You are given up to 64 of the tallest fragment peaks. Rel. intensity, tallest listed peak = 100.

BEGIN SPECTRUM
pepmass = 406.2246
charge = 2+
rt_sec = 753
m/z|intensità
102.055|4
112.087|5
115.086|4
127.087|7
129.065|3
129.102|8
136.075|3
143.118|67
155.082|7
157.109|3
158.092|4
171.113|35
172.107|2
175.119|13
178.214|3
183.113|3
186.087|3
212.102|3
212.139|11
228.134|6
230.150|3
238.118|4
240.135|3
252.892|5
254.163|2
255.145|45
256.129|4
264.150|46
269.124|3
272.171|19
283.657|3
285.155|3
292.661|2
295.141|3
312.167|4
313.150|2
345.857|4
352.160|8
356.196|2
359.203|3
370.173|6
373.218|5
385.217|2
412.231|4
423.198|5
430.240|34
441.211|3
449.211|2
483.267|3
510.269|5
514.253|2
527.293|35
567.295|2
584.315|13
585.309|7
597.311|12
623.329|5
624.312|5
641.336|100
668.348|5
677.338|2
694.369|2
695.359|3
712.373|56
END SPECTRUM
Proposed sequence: VAGGPGTPR - near certain, 99%
PTMs: none
Elemental formula: C34H58N12O11
Calculated mass: 810.4348 Da
Mass error: -0.2 ppm
Matched intensity: 82%
Observed mass: 810.435 Da
Order not shown by the fragments: none
Matched peaks: immonium R-17 = 112.09; GP-28 internal = 127.09; AG internal = 129.07; a2 = 143.12; GP internal = 155.08; y1-18 = 157.11; y1-17 = 158.09; b2 = 171.11; y1 = 175.12; AGG internal = 186.09; GGP internal = 212.10; b3 = 228.13; PGT-18 internal = 238.12; y2-18 = 254.16; y2-17 = 255.15; PGT internal = 256.13; y5^2 = 264.15; GGPG internal = 269.12; y2 = 272.17; y6-18^2 = 283.66; b4 = 285.16; y6^2 = 292.66; y7-18^2 = 312.17; GPGT internal = 313.15; y3-17 = 356.20; y3 = 373.22; y4-18 = 412.23; y4 = 430.24; y5-17 = 510.27; y5 = 527.29; y6 = 584.32; y7-18 = 623.33; y7-17 = 624.31; y7 = 641.34; y8-18 = 694.37; y8 = 712.37

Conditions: Sample details: run type: standard. Tandem mass spectra were obtained by HCD. Origin: chemical peptide synthesis.